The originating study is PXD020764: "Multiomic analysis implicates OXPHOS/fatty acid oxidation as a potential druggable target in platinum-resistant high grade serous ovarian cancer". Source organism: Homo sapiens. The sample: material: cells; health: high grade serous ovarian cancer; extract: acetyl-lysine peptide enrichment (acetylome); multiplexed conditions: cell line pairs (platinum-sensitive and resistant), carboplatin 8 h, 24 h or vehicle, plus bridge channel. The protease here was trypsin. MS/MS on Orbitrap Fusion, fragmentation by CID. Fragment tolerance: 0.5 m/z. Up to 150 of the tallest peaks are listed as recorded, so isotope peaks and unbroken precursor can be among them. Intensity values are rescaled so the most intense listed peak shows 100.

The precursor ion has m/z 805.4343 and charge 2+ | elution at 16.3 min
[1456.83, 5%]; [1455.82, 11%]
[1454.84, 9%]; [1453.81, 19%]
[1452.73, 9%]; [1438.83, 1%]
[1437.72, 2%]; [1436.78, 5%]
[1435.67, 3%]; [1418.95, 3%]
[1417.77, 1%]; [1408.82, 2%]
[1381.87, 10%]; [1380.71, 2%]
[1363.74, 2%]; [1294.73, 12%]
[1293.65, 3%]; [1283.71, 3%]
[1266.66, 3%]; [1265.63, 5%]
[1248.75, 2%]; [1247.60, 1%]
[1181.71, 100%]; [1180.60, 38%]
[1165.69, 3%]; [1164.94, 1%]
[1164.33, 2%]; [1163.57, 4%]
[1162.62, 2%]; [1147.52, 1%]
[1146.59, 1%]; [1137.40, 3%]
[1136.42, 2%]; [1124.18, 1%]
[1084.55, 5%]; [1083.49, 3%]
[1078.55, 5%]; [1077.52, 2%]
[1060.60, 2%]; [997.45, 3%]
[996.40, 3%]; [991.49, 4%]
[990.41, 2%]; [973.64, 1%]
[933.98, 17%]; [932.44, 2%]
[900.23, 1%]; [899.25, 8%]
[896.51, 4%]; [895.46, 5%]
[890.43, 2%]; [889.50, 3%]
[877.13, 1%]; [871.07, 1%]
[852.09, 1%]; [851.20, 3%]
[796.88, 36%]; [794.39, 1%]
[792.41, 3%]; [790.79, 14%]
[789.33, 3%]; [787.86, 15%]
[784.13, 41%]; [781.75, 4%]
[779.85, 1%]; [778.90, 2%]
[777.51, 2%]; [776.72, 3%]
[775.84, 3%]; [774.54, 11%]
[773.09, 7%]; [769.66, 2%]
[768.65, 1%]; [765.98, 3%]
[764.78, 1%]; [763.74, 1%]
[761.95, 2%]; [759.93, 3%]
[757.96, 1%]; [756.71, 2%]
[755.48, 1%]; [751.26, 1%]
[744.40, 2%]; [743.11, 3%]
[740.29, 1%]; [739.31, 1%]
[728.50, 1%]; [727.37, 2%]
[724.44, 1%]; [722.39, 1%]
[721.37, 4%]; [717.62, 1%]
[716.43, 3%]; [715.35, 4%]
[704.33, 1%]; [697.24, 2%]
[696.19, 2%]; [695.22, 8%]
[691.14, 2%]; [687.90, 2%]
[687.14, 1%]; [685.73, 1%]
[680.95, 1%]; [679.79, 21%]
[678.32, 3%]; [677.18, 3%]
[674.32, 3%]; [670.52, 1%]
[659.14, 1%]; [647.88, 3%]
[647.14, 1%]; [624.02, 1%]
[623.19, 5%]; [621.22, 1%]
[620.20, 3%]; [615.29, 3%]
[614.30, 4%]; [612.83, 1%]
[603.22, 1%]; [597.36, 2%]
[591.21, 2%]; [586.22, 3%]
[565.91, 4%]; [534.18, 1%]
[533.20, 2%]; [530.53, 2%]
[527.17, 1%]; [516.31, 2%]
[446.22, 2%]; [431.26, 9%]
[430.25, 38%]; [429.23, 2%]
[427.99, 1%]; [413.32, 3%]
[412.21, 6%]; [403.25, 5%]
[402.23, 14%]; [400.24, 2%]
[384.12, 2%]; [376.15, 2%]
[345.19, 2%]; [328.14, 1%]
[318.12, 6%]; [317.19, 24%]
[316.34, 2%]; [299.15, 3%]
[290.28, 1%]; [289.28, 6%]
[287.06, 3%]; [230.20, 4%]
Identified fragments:
m/z 289.28: a1
m/z 317.19: b1
m/z 402.23: a2
m/z 412.21: b2-H2O
m/z 429.23: y3-NH3
m/z 430.25: b2
m/z 431.26: b2 13C
m/z 614.30: b4
m/z 620.20: y5
m/z 621.22: y5 13C
m/z 715.35: b5
m/z 721.37: y6
m/z 722.39: y6 13C
m/z 774.54: a6
m/z 796.88: p-H2O 2+
m/z 889.50: b7
m/z 890.43: b7 13C
m/z 895.46: y8
m/z 990.41: b8
m/z 996.40: y9
m/z 1077.52: b9
m/z 1083.49: y10
m/z 1162.62: y11-H2O
m/z 1163.57: y11-NH3
m/z 1180.60: y11
m/z 1265.63: b11
m/z 1266.66: b11 13C
m/z 1293.65: y12
m/z 1435.67: b12
Possible identities:
* [TMT6plex]-SLPSTSSTSSTK[Acetyl]R | 99%
PTMs: a TMT 6/10/11-plex tag on the N-terminus and acetylation on K12 | Chemical formula: C63[13C]4H117N18[15N]O26 | Matched intensity: 31% | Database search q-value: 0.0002 | Protein: Nuclear factor 1 A-type (NFIA, Q12857) | Location: 265-277 | Precursor neutral mass: 1608.854 Da